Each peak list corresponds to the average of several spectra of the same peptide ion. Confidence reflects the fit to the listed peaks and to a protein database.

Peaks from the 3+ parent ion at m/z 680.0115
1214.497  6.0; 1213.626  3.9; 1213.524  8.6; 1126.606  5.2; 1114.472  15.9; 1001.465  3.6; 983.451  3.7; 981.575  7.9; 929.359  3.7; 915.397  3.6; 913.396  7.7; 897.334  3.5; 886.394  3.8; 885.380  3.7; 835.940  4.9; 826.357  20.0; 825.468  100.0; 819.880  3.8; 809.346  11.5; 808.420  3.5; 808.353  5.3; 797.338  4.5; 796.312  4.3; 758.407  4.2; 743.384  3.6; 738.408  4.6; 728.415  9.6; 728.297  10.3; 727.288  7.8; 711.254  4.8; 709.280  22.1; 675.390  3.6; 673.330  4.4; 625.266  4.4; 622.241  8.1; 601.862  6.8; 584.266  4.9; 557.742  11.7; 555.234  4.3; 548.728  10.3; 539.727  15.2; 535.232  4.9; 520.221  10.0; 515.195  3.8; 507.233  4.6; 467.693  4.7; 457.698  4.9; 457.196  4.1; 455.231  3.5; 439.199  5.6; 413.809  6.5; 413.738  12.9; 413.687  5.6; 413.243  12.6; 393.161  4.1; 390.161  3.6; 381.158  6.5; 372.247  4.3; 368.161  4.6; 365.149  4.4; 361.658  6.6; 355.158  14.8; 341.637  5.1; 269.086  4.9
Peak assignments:
372.247	y3
728.415	y6
825.468	y7
413.243	y7++
981.575	y9
743.384	y15++
835.940	y17++
368.161	b3
439.199	b4
727.288	b7
826.357	b8
413.687	b8++
913.396	b9
457.196	b9++
1114.472	b12
557.742	b12++
1213.524	b13
808.420	y7-NH3
535.232	b5-H2O
622.241	b6-H2O
709.280	b7-H2O
355.158	b7-H2O++
808.353	b8-H2O
809.346	b8-NH3
520.221	b11-H2O++
548.728	b12-H2O++
413.738	y7++ iso1
Sequence: TEHANSSVSGSGVPEQVKPK, probability 99%
Modified residues: none
Calculated mass: 2037.0127 Da

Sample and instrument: The analysed material came from Zea mays. Fragmentation was done with CID.